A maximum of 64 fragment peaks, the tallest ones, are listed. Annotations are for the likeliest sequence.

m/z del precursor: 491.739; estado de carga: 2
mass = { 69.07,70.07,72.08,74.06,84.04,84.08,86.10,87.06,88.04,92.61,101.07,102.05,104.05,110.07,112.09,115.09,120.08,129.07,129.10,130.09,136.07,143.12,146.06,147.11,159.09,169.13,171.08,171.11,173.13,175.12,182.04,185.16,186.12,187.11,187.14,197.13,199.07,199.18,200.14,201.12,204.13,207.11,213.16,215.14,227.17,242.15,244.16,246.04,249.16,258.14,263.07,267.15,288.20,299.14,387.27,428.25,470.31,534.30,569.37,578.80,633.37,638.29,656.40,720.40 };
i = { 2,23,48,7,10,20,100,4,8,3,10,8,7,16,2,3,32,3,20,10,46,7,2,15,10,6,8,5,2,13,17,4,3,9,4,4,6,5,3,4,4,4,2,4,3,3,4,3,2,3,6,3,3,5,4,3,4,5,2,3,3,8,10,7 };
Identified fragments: immonium V = 72.08, immonium L/I = 86.10, a1 = 88.04, immonium M = 104.05, immonium R-NH3 = 112.09, y1 = 175.12, b2-CH4SO = 199.07, b2 = 263.07, y2 = 288.20, y3 = 387.27, y4-CH4SO = 470.31, y4 = 534.30, y5-CH4SO = 569.37, y5 = 633.37, y6-CH4SO = 656.40, y6 = 720.40
Suggested sequence: DM(+15.99)SVM(+15.99)VLR 99%
Elemental formula: C39H71N11O14S2; Bond coverage: 6 of 7; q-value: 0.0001; Protein match: protein-arginine deiminase (PADI1, A0A671YIK1); Residues: 196-203; Precursor neutral mass: 981.463 Da; Residues the ladder does not order: D1-M2

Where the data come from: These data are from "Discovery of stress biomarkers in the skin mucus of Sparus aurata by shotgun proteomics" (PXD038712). The origin of the sample is Sparus aurata. Sample conditions: material: skin mucus; treatment: repeated net-handling. Enzyme used for proteolysis: trypsin. Source instrument: Q Exactive.